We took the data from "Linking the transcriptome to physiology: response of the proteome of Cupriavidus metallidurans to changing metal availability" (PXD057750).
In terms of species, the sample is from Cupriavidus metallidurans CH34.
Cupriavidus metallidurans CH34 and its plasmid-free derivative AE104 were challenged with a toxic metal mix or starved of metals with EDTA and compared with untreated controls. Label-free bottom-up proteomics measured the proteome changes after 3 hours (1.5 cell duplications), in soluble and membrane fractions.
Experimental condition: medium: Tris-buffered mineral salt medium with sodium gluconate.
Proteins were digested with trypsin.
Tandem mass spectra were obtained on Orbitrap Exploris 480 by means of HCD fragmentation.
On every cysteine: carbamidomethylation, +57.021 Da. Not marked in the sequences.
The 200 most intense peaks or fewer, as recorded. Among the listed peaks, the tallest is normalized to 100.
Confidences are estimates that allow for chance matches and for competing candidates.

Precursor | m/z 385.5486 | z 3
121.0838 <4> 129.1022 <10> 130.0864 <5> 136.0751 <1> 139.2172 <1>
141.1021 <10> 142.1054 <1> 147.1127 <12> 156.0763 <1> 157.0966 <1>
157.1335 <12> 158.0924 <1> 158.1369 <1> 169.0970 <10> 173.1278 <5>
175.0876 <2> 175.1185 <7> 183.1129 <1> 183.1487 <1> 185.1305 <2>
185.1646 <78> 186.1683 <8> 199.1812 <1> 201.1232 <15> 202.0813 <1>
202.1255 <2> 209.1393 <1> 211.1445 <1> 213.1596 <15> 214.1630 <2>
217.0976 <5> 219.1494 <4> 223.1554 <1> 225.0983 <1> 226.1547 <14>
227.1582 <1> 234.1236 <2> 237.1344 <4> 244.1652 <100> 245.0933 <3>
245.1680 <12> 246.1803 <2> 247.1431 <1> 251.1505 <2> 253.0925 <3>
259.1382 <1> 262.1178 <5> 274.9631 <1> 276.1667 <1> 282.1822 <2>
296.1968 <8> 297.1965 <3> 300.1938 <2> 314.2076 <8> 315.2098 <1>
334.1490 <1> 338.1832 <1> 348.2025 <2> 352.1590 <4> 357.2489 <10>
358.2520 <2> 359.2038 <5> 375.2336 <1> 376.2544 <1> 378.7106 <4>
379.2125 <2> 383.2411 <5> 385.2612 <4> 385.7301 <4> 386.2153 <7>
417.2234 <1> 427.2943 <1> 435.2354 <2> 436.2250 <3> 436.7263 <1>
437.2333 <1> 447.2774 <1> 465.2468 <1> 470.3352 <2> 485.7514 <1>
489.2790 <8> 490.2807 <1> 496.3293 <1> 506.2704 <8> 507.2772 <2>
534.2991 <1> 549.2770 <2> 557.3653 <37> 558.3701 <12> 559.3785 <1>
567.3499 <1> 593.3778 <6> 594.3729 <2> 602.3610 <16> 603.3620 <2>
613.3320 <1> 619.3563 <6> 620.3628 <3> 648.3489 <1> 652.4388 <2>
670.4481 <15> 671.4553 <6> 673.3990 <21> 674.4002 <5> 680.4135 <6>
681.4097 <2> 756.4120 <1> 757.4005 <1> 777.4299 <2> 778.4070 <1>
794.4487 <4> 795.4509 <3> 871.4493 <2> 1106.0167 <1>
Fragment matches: {"175.1185": "y1 +R", "359.2038": "y3 +PS", "506.2704": "y4 +F", "619.3563": "y5 +L", "756.4120": "y6 +H", "378.7106": "y6++", "871.4493": "y7 +D", "436.2250": "y7++", "485.7514": "y8++ +V", "185.1305": "b2 +AI", "158.0924": "y1-NH3", "157.1335": "a2", "158.1369": "a2 isotope", "379.2125": "y6++ isotope", "436.7263": "y7++ isotope", "507.2772": "y4 isotope", "620.3628": "y5 isotope"}
Leading candidate: AIVDHLFPSR, 0.90
Modified residues: none; Chemical formula: C53H83N15O14; Error: -0.4 ppm; Bonds covered: 7 of 9; From protein: Cyanophycin synthetase (cphA2, Q1LQI6); Observed mass: 1153.624 Da
Looks chimeric with: VLSLLPK, charge 2, m/z 385.26; its peaks: y1 147.1127, b2 213.1596, y2 244.1652, b3 300.1938, y3 357.2489, y4 470.3352, y5 557.3653, y6 670.4481